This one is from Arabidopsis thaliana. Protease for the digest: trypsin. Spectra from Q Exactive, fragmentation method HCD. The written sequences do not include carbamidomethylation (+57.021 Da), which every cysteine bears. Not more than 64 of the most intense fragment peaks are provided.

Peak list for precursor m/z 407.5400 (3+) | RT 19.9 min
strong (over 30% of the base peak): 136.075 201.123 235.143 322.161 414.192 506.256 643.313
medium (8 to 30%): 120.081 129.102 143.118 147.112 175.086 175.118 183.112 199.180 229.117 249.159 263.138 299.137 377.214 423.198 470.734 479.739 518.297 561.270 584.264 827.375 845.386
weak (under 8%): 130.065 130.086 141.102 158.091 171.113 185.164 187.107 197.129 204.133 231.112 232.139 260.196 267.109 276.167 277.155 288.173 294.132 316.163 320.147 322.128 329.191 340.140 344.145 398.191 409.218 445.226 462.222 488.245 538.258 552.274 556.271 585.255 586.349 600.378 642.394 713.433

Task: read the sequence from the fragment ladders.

At charge 3+, a precursor m/z of 407.5400 gives a neutral mass of 1219.598 Da.

y ions in order from the C-terminus, measured from water plus a proton (19.018):
y1 175.118: +156.100 = R
y2 276.167: +101.049 = T
y3 377.214: +101.047 = T
y4 506.256: +129.042 = E
y5 643.313: +137.057 = H
y? 845.386: +202.073 = a gap (could be A + M, or D + S, in either order)
Step from the last y ion to MH+: 375.22 = residues not identified by this step

Sequence with mass gaps: {375.22}{202.073}HETTR.

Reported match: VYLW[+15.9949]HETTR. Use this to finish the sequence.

375.22 Da is VYL, whose residues add up to 375.216.
202.073 Da is W[+15.9949], whose residues add up to 202.074.
Its calculated mass is 1219.599 Da, and the precursor gives 1219.598.

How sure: strong
Labelled peaks:
m/z 136.075: Y immonium
m/z 158.091: y1-NH3
m/z 175.118: y1
m/z 235.143: a2
m/z 249.159: YL-CO internal
m/z 263.138: b2
m/z 267.109: HE internal
m/z 276.167: y2
m/z 277.155: YL internal
m/z 316.163: LW[+15.9949] internal
m/z 322.161: y5²⁺
m/z 340.140: W[+15.9949]H internal
m/z 377.214: y3
m/z 414.192: y6-H2O²⁺
m/z 423.198: y6²⁺
m/z 470.734: y7-H2O²⁺
m/z 479.739: y7²⁺
m/z 488.245: y4-H2O
m/z 506.256: y4
m/z 561.270: y8²⁺
m/z 643.313: y5
m/z 827.375: y6-H2O
m/z 845.386: y6